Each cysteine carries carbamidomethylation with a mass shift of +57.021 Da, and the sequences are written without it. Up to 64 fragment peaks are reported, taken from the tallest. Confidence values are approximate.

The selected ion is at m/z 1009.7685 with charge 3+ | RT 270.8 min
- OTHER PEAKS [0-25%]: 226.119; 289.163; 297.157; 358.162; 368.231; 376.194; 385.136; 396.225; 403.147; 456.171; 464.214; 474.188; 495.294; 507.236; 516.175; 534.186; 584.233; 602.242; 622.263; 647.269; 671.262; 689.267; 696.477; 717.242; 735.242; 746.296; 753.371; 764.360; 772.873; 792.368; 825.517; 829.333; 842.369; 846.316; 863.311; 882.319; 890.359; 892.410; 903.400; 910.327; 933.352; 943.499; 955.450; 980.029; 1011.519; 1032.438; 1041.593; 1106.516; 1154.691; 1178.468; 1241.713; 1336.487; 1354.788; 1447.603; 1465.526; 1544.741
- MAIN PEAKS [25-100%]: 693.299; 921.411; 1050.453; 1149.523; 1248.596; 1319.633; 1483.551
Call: GDTEAQSGTGDDSDFPQAVVEEVADMSGGR (confidence 0.99)
Calculated mass: 3026.2683 Da
Precursor error: +5.1 ppm
Share of listed intensity explained: 80%
Bond coverage: 17 of 29
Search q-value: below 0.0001
Stretches of unproven order: G1-E4, S7-G8, T9-D14, P16-Q17, G28-R30
Identified fragments: 1149.523 y11, 1050.453 y10, 1248.596 y12, 921.411 y9, 1319.633 y13, 693.299 y7, 1483.551 b15, 1544.741 y15, 792.368 y8, 507.236 y5, 622.263 y6, 1465.526 b15-H2O, 1032.438 y10-H2O, 1336.487 b14, 602.242 b6, 297.157 internal-PQA, 903.400 y9-H2O, 226.119 internal-PQ, 396.225 internal-PQAV, 376.194 y4, 772.873 y15(2+), 474.188 b5, 584.233 b6-H2O, 456.171 b5-H2O, 746.296 b8, 671.262 b7-H2O, 289.163 y3, 829.333 b9-H2O, 358.162 internal-VEE, 385.136 b4-H2O, 403.147 b4, 495.294 internal-PQAVV, 764.360 y15-NH3(2+)

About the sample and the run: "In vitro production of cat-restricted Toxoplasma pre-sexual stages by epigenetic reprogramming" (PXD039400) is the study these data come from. The study covers Homo sapiens and Toxoplasma gondii RH. Conditions of this sample: strain: RH AP2XII-1 mAID / AP2XI-2 mAID; material: infected human foreskin fibroblast cells; genotype: AP2XII-1 and AP2XI-2 conditional double knockdown (auxin-inducible degron); treatment: indole-3-acetic acid (AP2 depletion); time: 48 h; medium: DMEM with 10% fetal bovine serum. Proteolysis: trypsin. The measurements were made on Q Exactive HF.